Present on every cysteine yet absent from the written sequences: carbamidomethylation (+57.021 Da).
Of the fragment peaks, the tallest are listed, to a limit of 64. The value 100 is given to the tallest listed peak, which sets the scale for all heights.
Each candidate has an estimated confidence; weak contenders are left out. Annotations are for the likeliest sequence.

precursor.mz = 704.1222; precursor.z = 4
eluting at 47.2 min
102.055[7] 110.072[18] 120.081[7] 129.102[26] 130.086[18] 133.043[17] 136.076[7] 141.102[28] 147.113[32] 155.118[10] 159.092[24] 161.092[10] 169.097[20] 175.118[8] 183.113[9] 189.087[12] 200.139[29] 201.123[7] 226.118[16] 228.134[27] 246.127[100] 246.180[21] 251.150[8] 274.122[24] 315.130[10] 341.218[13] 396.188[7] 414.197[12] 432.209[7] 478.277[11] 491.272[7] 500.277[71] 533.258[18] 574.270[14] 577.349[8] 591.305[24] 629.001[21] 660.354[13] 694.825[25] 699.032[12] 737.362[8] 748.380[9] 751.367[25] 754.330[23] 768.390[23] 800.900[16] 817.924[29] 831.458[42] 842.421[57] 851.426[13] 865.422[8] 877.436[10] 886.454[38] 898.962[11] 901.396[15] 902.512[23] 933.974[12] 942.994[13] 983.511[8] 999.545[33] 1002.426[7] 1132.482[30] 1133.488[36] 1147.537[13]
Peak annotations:
y1	147.11
y2	246.18
y8	831.46
y10	999.55
y10(2+)	500.28
b2	189.09
b5	432.21
b6	533.26
b14(2+)	694.83
b15(2+)	751.37
b16(2+)	800.90
b17(2+)	851.43
y1-H2O	129.10
y1-NH3	130.09
y10-H2O(2+)	491.27
b4-H2O	315.13
b5-H2O	414.20
b17-H2O(2+)	842.42
b18-H2O(2+)	898.96
a2	161.09
internal PAG	226.12
E immonium	102.06
H immonium	110.07
Y immonium	136.08
Sequence: TSGSVTSAKPGYHDIVTIPAGATNIEVK
How sure: fairly confident, 90%
Modifications: none; Elemental formula: C123H201N33O42; Monoisotopic mass: 2812.4607 Da; Share of listed intensity explained: 41%; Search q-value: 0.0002; Neutral mass: 2812.460 Da; Stretches of unproven order: T1-S2, G3-V5, S7-D14, P19-A20, G21-E26

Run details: Sampled organism(s): Felis catus. The sample: strain: domestic short hair; material: kidney; health: AA amyloidosis with renal failure; setting: animal shelter. Digested with trypsin. The spectra come from Q Exactive, and fragmentation was by HCD.